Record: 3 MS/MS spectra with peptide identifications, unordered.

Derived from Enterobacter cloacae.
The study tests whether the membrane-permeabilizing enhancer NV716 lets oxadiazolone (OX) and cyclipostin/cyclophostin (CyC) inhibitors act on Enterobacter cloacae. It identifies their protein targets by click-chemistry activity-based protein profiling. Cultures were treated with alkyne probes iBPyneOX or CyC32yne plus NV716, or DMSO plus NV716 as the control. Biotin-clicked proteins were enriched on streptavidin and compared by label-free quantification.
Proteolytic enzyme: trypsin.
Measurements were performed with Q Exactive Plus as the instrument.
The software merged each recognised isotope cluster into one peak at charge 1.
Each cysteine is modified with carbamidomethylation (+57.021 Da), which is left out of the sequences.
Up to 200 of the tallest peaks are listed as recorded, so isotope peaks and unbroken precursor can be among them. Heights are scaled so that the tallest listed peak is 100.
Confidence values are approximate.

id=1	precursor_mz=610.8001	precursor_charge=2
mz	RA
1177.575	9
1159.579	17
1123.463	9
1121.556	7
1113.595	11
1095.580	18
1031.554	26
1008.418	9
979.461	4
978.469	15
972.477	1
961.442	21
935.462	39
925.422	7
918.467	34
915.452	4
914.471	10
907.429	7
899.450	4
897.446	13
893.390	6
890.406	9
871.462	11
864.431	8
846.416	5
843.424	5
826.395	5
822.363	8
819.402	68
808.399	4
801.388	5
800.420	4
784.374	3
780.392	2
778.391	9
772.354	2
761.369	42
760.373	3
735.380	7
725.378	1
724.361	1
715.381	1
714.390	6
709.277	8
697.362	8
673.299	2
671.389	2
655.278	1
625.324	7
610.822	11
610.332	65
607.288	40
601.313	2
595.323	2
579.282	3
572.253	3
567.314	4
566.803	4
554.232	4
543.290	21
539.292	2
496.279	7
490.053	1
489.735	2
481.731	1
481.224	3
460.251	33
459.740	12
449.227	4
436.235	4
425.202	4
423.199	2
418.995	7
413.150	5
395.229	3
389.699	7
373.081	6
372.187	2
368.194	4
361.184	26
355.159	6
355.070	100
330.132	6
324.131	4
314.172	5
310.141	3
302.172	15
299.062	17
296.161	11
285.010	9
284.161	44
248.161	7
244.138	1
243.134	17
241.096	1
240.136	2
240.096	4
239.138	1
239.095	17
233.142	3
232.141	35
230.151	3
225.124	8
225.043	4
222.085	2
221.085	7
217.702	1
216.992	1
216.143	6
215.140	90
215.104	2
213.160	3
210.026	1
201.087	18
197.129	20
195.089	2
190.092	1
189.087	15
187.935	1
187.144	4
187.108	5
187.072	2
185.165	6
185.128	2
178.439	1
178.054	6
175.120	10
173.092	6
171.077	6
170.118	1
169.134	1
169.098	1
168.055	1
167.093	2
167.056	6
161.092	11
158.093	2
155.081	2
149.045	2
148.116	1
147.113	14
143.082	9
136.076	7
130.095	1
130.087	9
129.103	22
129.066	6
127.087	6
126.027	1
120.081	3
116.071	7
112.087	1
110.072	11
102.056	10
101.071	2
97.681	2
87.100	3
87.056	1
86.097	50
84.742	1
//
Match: EIAEK[Carbamyl]M[Oxidation]VEGR (confidence 0.90)
Molecular formula: C49H85N15O19S
Bonds covered: 8 of 9
Fragment annotation: 86.097 (immonium L/I) | 87.100 (immonium L/I isotope) | 102.056 (a1) | 112.087 (immonium R-NH3) | 158.093 (y1-NH3) | 175.120 (y1) | 215.140 (a2) | 216.143 (a2 isotope) | 225.124 (b2-H2O) | 232.141 (y2) | 233.142 (y2 isotope) | 243.134 (b2) | 244.138 (b2 isotope) | 296.161 (b3-H2O) | 314.172 (b3) | 361.184 (y3) | 372.187 (internal AEK[Carbamyl]) | 389.699 (y6(2+)) | 425.202 (b4-H2O) | 460.251 (y4) | 481.224 (y8-NH3(2+)) | 489.735 (y8(2+)) | 543.290 (y5-CH4SO) | 607.288 (y5) | 714.390 (y6-CH4SO) | 760.373 (y6-H2O) | 761.369 (y6-NH3) | 778.391 (y6) | 890.406 (y7-NH3) | 907.429 (y7) | 914.471 (y8-CH4SO) | 961.442 (y8-NH3) | 978.469 (y8)

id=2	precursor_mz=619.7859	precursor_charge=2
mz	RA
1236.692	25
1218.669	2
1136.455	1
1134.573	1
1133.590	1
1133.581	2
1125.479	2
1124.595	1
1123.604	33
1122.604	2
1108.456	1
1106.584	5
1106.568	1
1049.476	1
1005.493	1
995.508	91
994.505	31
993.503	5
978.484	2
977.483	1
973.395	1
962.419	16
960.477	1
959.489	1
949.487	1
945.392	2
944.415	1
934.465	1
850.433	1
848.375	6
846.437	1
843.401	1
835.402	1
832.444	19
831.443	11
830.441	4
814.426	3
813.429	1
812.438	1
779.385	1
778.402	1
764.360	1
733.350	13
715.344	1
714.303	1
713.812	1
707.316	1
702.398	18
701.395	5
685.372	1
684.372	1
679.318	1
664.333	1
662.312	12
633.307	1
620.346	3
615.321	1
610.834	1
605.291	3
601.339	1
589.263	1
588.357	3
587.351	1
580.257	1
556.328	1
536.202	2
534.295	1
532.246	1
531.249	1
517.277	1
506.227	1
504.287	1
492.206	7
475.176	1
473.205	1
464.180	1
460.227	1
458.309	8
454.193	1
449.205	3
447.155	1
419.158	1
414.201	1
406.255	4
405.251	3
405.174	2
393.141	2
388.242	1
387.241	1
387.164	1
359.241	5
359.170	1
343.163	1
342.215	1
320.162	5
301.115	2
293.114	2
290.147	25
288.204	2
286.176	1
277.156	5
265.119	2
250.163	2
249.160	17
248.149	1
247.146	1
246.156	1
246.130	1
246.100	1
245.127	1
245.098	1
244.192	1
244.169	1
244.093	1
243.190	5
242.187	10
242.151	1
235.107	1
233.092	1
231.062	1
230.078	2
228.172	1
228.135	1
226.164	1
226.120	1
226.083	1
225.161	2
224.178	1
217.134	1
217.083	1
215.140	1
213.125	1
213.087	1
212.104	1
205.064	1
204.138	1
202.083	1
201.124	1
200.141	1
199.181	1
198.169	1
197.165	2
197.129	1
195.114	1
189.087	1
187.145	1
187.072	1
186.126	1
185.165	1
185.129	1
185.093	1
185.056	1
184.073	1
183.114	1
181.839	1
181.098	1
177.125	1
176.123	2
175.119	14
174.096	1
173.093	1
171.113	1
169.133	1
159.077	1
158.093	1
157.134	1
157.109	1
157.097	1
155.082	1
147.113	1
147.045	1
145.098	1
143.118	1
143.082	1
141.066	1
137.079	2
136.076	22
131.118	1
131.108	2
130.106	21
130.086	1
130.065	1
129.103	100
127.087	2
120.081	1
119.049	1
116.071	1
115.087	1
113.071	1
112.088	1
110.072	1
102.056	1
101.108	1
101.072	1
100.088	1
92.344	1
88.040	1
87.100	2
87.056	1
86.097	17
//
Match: LYNDAGISN[Deamidated]DR (confidence 0.99)
Molecular formula: C51H79N15O21
Bonds covered: 10 of 10
Fragment annotation: 86.097 (immonium L/I) | 87.056 (immonium N) | 87.100 (immonium L/I isotope) | 88.040 (immonium D) | 112.088 (immonium R-NH3) | 136.076 (immonium Y) | 137.079 (immonium Y isotope) | 157.109 (y1-H2O) | 158.093 (y1-NH3) | 175.119 (y1) | 176.123 (y1 isotope) | 177.125 (y1 2nd isotope) | 242.151 (internal AGI) | 244.093 (internal DAG) | 245.098 (internal DAG isotope) | 249.160 (a2) | 250.163 (a2 isotope) | 277.156 (b2) | 290.147 (y2) | 301.115 (internal NDA) | 387.164 (y3-H2O) | 393.141 (internal YND) | 405.174 (y3) | 464.180 (internal YNDA) | 473.205 (y9-NH3(2+)) | 475.176 (y4-NH3) | 492.206 (y4) | 506.227 (b4) | 605.291 (y5) | 662.312 (y6) | 715.344 (y7-H2O) | 733.350 (y7) | 848.375 (y8) | 944.415 (y9-H2O) | 945.392 (y9-NH3) | 962.419 (y9) | 1108.456 (y10-NH3) | 1125.479 (y10)

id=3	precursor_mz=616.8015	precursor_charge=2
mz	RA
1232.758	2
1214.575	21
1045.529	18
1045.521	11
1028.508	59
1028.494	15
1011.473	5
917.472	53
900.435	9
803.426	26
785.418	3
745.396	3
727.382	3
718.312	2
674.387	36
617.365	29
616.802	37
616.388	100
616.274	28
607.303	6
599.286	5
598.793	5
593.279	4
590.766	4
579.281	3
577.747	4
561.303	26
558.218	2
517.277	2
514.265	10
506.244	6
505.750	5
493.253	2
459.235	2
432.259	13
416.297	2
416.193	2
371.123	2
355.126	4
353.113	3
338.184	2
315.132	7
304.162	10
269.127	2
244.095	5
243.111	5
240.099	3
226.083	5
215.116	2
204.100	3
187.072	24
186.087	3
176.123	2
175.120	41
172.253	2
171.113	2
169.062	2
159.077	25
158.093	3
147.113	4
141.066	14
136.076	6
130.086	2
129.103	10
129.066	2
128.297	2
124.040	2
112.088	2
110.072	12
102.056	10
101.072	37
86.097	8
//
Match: GEQNELEKER selected as M+1 (confidence 0.99)
Molecular formula: C49H82N16O21
Bonds covered: 8 of 9
Fragment annotation: 86.097 (immonium L/I) | 101.072 (immonium Q) | 102.056 (immonium E) | 112.088 (immonium R-NH3) | 158.093 (y1-NH3) | 159.077 (a2) | 169.062 (b2-H2O) | 175.120 (y1) | 176.123 (y1 isotope) | 187.072 (b2) | 215.116 (internal QN-CO) | 226.083 (internal NE-H2O) | 243.111 (internal QN) | 244.095 (internal NE) | 304.162 (y2) | 315.132 (b3) | 432.259 (y3) | 459.235 (y7(2+)) | 514.265 (y8-H2O(2+)) | 558.218 (b5) | 561.303 (y4) | 579.281 (y9-NH3(2+)) | 607.303 (p-H2O(2+)) | 674.387 (y5) | 785.418 (y6-H2O) | 803.426 (y6) | 917.472 (y7) | 1028.508 (y8-NH3) | 1045.529 (y8)